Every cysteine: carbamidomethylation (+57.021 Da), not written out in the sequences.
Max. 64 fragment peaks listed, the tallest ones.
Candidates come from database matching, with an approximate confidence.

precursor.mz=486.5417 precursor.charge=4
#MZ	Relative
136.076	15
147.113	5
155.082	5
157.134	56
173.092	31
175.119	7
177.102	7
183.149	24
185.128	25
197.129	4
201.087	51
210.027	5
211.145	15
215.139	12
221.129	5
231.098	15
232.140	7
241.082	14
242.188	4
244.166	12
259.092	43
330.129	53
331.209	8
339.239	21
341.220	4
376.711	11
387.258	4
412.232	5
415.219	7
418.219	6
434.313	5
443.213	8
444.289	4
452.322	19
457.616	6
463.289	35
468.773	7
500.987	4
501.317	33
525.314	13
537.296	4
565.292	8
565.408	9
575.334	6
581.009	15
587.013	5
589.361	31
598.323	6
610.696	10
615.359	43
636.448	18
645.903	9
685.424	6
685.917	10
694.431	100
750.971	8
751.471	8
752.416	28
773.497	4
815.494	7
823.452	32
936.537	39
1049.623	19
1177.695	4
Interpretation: LAEEIPLKILAHNGLVGR [secure]
Modifications: none; Matched intensity: 86%; Bond coverage: 17 of 17; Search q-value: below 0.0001; Source protein: Insulin-like growth factor 2 mRNA-binding protein 2 (IGF2BP2, Q9Y6M1); Protein's organism: Homo sapiens; Precursor neutral mass: 1942.138 Da; Stretches of unproven order: none
Fragment ions:
ion	m/z
y13++	694.431
a2+	157.134
internal AEE	330.129
internal AE	201.087
internal EE	259.092
y6+	615.359
y9+	936.537
y13+++	463.289
y5+	501.317
y8+	823.452
y11++	589.361
internal AE-CO	173.092
y7+	752.416
b2+	185.128
internal IP-CO	183.149
internal PLK	339.239
internal IPLK	452.322
y10+	1049.623
internal PLKILA	636.448
internal IP	211.145
internal EE-CO	231.098
internal EE-H2O	241.082
y10++	525.314
y7++	376.711
y13-NH3++	685.917
y17+++	610.696
y12++	645.903
internal PLKIL	565.408
y14++ iso1	751.471
b4+	443.213
y3+	331.209
y14++	750.971
y2+	232.140
y1+	175.119
y9++	468.773
a4+	415.219
y15++	815.494
y16+++	587.013
y8++	412.232
internal LK	242.188
y14+++	500.987
y4+	444.289

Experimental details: Organism of origin: Homo sapiens. The digestion used trypsin.